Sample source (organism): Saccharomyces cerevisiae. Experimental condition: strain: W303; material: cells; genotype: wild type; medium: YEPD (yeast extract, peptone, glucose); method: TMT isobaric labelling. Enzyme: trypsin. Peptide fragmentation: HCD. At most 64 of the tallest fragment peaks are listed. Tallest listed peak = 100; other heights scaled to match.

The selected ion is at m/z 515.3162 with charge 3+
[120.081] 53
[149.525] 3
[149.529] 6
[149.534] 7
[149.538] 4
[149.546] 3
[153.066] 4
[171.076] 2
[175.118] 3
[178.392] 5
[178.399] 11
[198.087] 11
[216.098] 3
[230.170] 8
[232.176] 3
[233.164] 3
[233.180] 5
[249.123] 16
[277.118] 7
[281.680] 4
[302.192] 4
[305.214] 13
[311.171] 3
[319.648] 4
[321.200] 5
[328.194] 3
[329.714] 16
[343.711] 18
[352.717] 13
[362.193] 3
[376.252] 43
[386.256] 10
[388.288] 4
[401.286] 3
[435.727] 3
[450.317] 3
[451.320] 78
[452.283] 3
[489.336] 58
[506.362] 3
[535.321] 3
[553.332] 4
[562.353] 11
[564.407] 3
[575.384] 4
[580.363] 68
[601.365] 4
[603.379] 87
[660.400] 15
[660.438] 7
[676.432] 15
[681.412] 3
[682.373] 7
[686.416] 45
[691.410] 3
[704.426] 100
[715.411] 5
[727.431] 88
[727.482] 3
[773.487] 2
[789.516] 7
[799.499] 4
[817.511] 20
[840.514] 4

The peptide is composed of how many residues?
Its length is 8 residues.

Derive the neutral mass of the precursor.
From (m/z − 1.00728) × 3 we get 1542.927 Da.

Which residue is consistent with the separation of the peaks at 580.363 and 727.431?
Gap: 147.068 | Match: phenylalanine (F) | Residue mass: 147.068

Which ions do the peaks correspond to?
451.32,y1 +K(tmtpro)
580.36,y2 +E
727.43,y3 +F
840.51,y4 +L
376.25,b1 +(tmtpro)-A
489.34,b2 +L
603.38,b3 +N
704.43,b4 +T
817.51,b5 +L
562.35,y2-H2O
281.68,y2-H2O++
686.42,b4-H2O
799.50,b5-H2O
575.38,a3
676.43,a4
789.52,a5
198.09,int NT-H2O
216.10,int NT
249.12,int FE-CO
277.12,int FE
120.08,imm F
305.21,cleaved tag

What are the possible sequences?
(tmtpro)-ALNTLFEK(tmtpro)
Estimated confidence: secure, 99%

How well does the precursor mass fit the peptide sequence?
The calculated m/z equals 515.3162; accordingly, the error equals +0.1 ppm.

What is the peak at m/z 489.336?
m/z 489.336 is b2: the first 2 residues (AL), charge 1+.